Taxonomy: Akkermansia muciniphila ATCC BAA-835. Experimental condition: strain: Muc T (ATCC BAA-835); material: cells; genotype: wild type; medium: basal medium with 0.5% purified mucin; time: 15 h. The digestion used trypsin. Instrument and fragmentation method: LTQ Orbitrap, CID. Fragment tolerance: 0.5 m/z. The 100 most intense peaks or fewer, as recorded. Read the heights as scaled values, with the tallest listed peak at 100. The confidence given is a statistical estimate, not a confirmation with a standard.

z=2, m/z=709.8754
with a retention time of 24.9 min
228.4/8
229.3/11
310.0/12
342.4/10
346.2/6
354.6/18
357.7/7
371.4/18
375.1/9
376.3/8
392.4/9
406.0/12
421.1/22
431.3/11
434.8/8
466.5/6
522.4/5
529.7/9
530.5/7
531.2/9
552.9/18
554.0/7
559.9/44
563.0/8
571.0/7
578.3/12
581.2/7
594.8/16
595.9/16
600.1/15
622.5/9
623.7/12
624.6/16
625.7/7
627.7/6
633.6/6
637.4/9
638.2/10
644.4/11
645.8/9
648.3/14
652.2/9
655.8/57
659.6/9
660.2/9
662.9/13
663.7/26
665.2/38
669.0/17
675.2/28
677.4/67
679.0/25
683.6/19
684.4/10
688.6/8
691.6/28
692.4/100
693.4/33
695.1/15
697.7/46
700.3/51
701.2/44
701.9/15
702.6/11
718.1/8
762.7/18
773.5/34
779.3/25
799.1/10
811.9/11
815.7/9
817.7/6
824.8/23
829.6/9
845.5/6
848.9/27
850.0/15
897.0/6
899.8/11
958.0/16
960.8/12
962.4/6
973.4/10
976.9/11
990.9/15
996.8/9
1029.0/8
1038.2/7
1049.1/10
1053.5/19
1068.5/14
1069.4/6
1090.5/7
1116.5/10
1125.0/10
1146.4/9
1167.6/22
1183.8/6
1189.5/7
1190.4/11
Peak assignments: 829.6 = y8; 1090.5 = y10; 1189.5 = y11; 659.6 = y12++; 973.4 = b9; 1068.5 = b10-H2O
Possible identities:
  TQVNFQPGTLASR (prob. 0.90)
Elemental formula: C61H99N19O20 | Precursor mass error: +3.4 ppm | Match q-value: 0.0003 | Precursor neutral mass: 1417.736 Da | Order not shown by the fragments: N4-F5, Q6-T9, L10-R13